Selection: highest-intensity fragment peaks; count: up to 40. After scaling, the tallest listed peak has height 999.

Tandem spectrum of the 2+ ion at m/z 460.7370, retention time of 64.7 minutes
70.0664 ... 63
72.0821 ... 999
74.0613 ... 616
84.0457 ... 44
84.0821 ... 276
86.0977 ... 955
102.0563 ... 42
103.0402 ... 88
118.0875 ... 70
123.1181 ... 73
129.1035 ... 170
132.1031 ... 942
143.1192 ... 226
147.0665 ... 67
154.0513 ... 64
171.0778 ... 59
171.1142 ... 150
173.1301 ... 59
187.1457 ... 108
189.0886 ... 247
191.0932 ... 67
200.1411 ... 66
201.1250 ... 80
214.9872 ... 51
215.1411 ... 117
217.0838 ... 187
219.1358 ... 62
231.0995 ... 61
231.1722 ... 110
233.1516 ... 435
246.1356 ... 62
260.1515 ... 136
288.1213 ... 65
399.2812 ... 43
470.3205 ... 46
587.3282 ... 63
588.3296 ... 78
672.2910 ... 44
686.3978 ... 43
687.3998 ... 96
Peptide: TEGESSVVL
Reliability: 0.90
Other contenders: ESAESAITI (confidence 0.10)
The evidence is split between these peptides.
Modified residues: none | Chemical formula: C38H65N9O17 | Monoisotopic mass: 919.4498 Da | Error: +10.4 ppm | Share of listed intensity explained: 60% | Cleavages seen: 4 of 8 | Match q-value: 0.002 | Source protein: Integrator complex assembly factor BRAT1 (BRAT1, Q6PJG6) | Protein positions: 40-48 | Taxon: Homo sapiens | Neutral mass: 919.459 Da
Peak annotations for the first candidate:
- immonium V, 72.0821
- immonium L/I, 86.0977
- y1, 132.1031
- a1, 74.0613
- int(ES-CO), 189.0886
- int(ES), 217.0838
- y2, 231.1722
- b3, 288.1213
- b2, 231.0995
- b7-H2O, 672.2910
- immonium E-H2O, 84.0457
- immonium E, 102.0563

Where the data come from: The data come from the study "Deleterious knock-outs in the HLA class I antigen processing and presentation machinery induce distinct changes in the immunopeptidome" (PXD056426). Derived from Homo sapiens. Sample details: strain: HAP1; material: cultured cells; extract: HLA class I immunopeptides (W6/32 immunoprecipitation). Protease treatment was omitted before the peptides were measured. The instrument was Q Exactive HF, and the fragmentation method was HCD.